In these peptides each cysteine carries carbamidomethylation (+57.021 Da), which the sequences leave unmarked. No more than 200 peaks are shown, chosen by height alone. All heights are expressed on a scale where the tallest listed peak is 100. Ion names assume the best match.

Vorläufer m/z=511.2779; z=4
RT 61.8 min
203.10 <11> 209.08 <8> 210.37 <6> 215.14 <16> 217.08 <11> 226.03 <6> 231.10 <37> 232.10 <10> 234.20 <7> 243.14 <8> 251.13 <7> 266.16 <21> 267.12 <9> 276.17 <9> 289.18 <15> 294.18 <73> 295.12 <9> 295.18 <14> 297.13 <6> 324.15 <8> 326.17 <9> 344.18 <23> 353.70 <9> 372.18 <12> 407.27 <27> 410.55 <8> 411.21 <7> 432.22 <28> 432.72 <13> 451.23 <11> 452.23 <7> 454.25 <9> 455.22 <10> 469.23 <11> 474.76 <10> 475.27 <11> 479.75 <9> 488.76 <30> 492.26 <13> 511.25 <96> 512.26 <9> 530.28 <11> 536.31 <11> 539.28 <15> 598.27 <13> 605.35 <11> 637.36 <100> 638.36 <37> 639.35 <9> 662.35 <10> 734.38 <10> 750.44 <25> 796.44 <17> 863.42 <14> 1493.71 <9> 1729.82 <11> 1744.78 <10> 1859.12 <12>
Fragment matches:
- 294.18: y2+
- 407.27: y3+
- 536.31: y4+
- 637.36: y5+
- 750.44: y6+
- 266.16: b2+
- 492.26: b4+
- 605.35: b5+
- 734.38: b6+
- 863.42: b7+
- 432.22: b7++
- 488.76: b8++
- 326.17: b8+++
- 539.28: b9++
- 276.17: y2-H2O+
- 474.76: y8-NH3++
- 479.75: b8-H2O++
- 530.28: b9-H2O++
- 203.10: TE-CO internal
- 215.14: LT internal
- 231.10: TE internal
- 243.14: EL internal
- 344.18: ELT internal
- 372.18: ELE internal
- 469.23: PELE internal
- 598.27: PELEE internal
- 232.10: TE internal 13C
- 295.18: y2+ 13C
- 432.72: b7++ 13C
- 475.27: y8-NH3++ 13C
- 638.36: y5+ 13C
Peptide call: HKPELEELTNTITEIFK
Certainty: 0.99
Could also be: -
Molecular formula: C92H148N22O30; Precursor error: +4.6 ppm; Intensity explained: 66%; Backbone bonds with an ion: 12 of 16; Measured neutral mass: 2041.082 Da

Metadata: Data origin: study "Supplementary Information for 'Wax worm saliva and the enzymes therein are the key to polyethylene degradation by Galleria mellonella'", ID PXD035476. The sample was sourced from Galleria mellonella. Recorded for this sample: material: saliva; time: larva; medium: beeswax. Protease used: trypsin. Source instrument: Q Exactive HF.